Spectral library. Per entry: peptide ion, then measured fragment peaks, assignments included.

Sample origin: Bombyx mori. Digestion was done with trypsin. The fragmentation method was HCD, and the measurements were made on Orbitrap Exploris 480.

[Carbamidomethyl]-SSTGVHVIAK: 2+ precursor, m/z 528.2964
110.071	19	imm. H
117.066	29	a1
129.102	21	y1-18
130.086	10	y1-17
136.076	8	?
141.066	4	?
147.113	17	y1
156.077	3	?
159.077	9	?
167.082	3	?
169.060	4	?
175.119	7	?
186.087	33	?
187.071	14	?
197.056	3	?
204.098	7	a2
209.140	3	?
213.087	3	?
214.082	9	b2-18
218.150	13	y2
226.118	3	?
232.093	7	b2
237.135	6	?
255.146	5	?
265.064	4	?
272.172	100	?
282.090	13	?
294.156	4	GVH internal
306.155	4	?
331.234	7	y3
350.218	3	HVI internal
372.152	3	b4-18
385.131	3	?
393.226	5	GVHV internal
395.204	5	TGVH internal
400.712	4	?
412.752	4	y8(2+)
421.255	3	HVIA internal
430.303	5	y4
466.280	3	?
494.273	10	?
505.790	3	?
506.301	5	?
551.330	6	?
567.362	10	y5
571.195	3	?
577.344	3	?
581.299	4	?
607.357	7	?
626.291	9	b6
666.427	3	y6
678.396	4	?
694.391	3	?
698.290	3	?
723.451	12	y7
725.358	5	b7
800.419	7	?
811.378	3	?
824.500	20	y8
834.489	3	?
838.441	3	b8
858.481	3	?
911.533	9	y9
912.549	4	?
Probability: 0.85

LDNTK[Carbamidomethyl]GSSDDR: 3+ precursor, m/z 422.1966
136.076	20	?
141.103	16	?
143.118	8	?
147.113	20	?
157.134	5	?
158.093	6	y1-17
169.097	20	?
171.114	6	?
175.119	56	y1
183.113	16	?
185.056	4	?
186.124	29	?
188.104	6	?
195.088	4	?
201.123	18	a2
204.950	4	?
213.052	5	?
228.292	4	?
229.118	14	b2
230.078	17	DN internal
239.114	5	?
253.095	5	?
257.162	5	?
270.144	11	?
272.172	4	?
276.134	4	?
290.146	69	y2
304.957	4	?
312.178	7	?
322.959	8	?
328.167	5	?
373.673	4	?
374.164	4	?
402.178	10	?
404.228	14	?
405.222	18	?
411.191	9	y7(2+)
418.230	17	?
439.842	7	?
453.212	5	?
461.716	7	y8(2+)
462.216	8	y8(2+) isotope
489.267	12	?
492.205	9	y4
501.718	4	?
510.222	5	y9-17(2+)
518.739	12	y9(2+)
532.230	4	?
545.279	5	?
553.741	6	?
558.737	4	?
567.736	5	y10-17(2+)
576.251	13	y10(2+)
579.239	11	y5
588.338	6	?
609.271	5	?
618.235	5	?
636.260	100	y6
638.287	4	?
659.371	21	?
673.339	6	?
821.375	18	y7
862.353	6	?
922.426	9	y8
Probability: 0.90